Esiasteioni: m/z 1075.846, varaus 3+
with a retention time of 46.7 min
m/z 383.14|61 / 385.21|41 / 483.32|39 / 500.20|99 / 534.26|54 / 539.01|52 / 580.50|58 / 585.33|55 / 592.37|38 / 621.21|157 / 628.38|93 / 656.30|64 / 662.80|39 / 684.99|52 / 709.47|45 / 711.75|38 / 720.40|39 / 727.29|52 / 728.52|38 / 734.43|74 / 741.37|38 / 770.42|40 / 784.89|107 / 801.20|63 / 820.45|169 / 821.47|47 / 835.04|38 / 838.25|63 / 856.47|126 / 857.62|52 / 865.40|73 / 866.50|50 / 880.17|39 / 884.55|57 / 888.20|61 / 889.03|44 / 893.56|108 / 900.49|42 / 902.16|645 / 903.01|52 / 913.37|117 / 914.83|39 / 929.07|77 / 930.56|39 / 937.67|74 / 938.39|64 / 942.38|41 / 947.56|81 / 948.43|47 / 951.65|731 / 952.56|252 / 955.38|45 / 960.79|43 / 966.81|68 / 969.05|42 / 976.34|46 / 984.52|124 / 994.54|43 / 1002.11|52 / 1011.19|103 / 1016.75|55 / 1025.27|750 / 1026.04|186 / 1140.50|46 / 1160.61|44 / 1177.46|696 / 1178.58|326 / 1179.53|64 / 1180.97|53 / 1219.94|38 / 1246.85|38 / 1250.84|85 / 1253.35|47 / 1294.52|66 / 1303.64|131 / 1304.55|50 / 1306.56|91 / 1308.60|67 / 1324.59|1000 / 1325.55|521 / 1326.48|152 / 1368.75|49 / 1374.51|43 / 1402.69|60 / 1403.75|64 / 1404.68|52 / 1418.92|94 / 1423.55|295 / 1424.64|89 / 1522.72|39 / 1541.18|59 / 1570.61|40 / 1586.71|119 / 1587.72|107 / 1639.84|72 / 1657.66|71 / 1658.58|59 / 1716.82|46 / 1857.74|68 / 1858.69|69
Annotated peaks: 621.21 (y6); 734.43 (y7 +I); 865.40 (y8 +M); 1177.46 (y11 +TPN); 1324.59 (y12 +F); 662.80 (y12^2); 1423.55 (y13 +V); 1586.71 (y14 +Y); 1657.66 (y15 +A); 1857.74 (y17 +AE); 500.20 (b4); 628.38 (b5 +K); 727.29 (b6 +V); 856.47 (b7 +E); 984.52 (b8 +K); 1368.75 (b12); 720.40 (b13^2 +A); 1639.84 (b15 +EA); 902.16 (b16^2 +Y); 951.65 (b17^2 +V); 1025.27 (b18^2 +F); 1303.64 (b23^2); 1418.92 (b25^2 +C[+57.0215]A); 1306.56 (y12-H2O); 383.14 (b3-H2O); 784.89 (b14^2 or y14-H2O^2); 820.45 (b15^2 or y15-H2O^2); 857.62 (b7 iso1); 866.50 (y8 iso1); 1178.58 (y11 iso1); 1325.55 (y12 iso1); 1424.64 (y13 iso1); 1587.72 (y14 iso1); 1658.58 (y15 iso1); 1858.69 (y17 iso1)
Candidate: C[+39.9949]KEVKVEKPTADAEAYVFTPNMIC[+57.0215]AGGEK
Estimated confidence: moderate, 70%
Measured neutral mass: 3224.516 Da

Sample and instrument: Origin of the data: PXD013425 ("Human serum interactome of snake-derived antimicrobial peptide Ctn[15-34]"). Sample organism: Homo sapiens. Digestion enzyme: trypsin. The instrument in this experiment was LTQ Orbitrap Velos; ions were fragmented by CID. The fragment scans are low resolution (about ±0.5 m/z).